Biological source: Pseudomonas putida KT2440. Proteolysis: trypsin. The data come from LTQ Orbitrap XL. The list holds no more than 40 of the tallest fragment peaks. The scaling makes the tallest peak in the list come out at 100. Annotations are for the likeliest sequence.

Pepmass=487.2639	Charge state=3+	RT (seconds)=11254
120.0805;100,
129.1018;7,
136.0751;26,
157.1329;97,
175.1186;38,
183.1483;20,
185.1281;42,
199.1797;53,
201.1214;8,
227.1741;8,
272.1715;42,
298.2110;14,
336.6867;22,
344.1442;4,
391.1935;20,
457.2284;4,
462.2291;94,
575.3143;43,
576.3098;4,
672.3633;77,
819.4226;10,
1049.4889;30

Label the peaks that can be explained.
175.1186: y1, 391.1935: y3, 462.2291: y4, 575.3143: y5, 672.3633: y6, 336.6867: y6++, 1049.4889: y9, 185.1281: b2, 298.2110: b3, 157.1329: a2, 199.1797: int. IL-CO, 227.1741: int. IL, 344.1442: int. IDD, 457.2284: int. LIDD, 120.0805: imm F

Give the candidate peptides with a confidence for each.
AILIDDFPIASER - confident, 99%

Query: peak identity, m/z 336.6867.
Ion y6++ is the peak at m/z 336.6867: the last 6 residues (PIASER), charge 2+.